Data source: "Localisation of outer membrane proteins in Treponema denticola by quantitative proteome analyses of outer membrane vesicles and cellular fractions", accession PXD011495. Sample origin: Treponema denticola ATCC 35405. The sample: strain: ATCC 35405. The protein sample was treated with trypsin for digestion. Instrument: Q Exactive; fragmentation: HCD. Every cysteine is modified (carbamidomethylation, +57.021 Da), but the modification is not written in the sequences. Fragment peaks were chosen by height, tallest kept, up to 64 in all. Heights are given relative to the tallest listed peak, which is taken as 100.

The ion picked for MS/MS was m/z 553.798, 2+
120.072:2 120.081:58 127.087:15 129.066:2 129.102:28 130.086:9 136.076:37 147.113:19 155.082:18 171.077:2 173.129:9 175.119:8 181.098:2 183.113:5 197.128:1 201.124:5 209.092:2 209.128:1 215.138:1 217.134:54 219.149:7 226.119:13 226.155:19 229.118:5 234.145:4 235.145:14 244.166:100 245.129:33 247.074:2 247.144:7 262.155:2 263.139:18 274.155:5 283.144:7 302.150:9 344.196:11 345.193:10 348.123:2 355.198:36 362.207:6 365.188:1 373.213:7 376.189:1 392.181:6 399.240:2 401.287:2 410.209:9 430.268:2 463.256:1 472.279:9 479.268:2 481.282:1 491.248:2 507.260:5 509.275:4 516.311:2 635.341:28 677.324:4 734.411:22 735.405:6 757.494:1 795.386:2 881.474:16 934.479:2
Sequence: AGPFVYVEPK
ID confidence: confident
PTMs: none; Chemical formula: C54H79N11O14; Calculated monoisotopic mass: 1105.5808 Da; Explained intensity: 87%; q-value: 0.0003; Protein: Uncharacterized protein (TDE_0843, Q73PF6); Species: Treponema denticola; Order not fixed by the main ion series: A1-G2
Annotated peaks: imm. F at 120.081, internal GP-CO at 127.087, b2 at 129.066, y1-H2O at 129.102, y1-NH3 at 130.086, imm. Y at 136.076, y1 at 147.113, internal GP at 155.082, internal VE-CO at 201.124, internal PF-CO at 217.134, internal FV-CO at 219.149, b3 at 226.119, y2-H2O at 226.155, internal VE at 229.118, internal VY-CO at 235.145, y2 at 244.166, internal PF at 245.129, internal FV at 247.144, internal VY at 263.139, internal GPF at 302.150, internal PFV at 344.196, y3-H2O at 355.198, internal VYV at 362.207, y3 at 373.213, internal YVE at 392.181, internal FVY at 410.209, y4 at 472.279, internal VYVE at 491.248, internal PFVY at 507.260, y9-H2O^2 at 509.275, y5 at 635.341, y6 at 734.411, y7 at 881.474